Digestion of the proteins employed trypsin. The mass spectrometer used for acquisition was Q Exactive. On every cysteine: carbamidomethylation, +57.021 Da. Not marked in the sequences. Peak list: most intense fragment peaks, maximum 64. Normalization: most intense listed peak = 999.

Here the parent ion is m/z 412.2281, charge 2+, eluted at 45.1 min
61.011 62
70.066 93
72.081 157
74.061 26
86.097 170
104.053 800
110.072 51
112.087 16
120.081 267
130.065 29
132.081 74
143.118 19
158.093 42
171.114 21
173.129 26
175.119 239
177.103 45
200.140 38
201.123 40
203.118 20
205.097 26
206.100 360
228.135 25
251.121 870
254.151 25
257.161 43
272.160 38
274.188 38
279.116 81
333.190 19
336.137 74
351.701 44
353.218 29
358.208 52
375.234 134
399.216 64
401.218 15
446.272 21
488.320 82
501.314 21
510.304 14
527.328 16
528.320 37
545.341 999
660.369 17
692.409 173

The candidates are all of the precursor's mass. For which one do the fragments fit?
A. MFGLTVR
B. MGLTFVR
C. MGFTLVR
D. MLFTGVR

A

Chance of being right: 0.99
Peak labels: 72.081 immonium V, 74.061 immonium T, 86.097 immonium L/I, 104.053 immonium M, 112.087 immonium R-NH3, 120.081 immonium F, 143.118 int GL-CO, 158.093 y1-NH3+, 171.114 int GL, 173.129 int TV-CO, 175.119 y1+, 177.103 int FG-CO, 201.123 int TV, 205.097 int FG, 251.121 a2+, 254.151 int GLT-H2O, 257.161 y2-NH3+, 272.160 int GLT, 274.188 y2+, 279.116 b2+, 336.137 b3+, 358.208 y3-NH3+, 375.234 y3+, 488.320 y4+, 527.328 y5-H2O+, 545.341 y5+, 692.409 y6+